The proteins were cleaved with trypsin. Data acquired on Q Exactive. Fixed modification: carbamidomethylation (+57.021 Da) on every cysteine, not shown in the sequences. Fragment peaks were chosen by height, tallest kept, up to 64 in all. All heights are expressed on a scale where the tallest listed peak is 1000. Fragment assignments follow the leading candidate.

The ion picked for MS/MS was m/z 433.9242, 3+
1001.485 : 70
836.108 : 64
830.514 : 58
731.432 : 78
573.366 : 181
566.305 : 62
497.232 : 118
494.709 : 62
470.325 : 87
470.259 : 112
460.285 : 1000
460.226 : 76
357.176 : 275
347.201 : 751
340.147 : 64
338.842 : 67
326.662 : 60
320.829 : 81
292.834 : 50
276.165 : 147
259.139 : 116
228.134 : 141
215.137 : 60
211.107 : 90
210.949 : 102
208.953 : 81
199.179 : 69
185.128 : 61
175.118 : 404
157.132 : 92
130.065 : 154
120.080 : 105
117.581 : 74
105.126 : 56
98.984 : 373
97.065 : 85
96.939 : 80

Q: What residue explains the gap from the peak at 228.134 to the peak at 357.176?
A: The gap is 129.042, which matches glutamate (E), residue mass 129.043.

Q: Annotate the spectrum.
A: 460.29: y4, 347.20: y3, 175.12: y1, 357.18: b3, 573.37: y5, 276.17: y2, 228.13: b2, 259.14: y2-NH3, 470.26: b4, 157.13: internal AI-CO, 211.11: b2-NH3, 731.43: y7, 340.15: b3-NH3, 185.13: internal AI, 830.51: y8

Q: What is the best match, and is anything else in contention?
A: LNELVSAILATR
Estimated probability: 0.99

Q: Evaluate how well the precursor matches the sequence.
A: -3.9 ppm, based on a calculated m/z of 433.9259.

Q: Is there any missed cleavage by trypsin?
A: None were missed.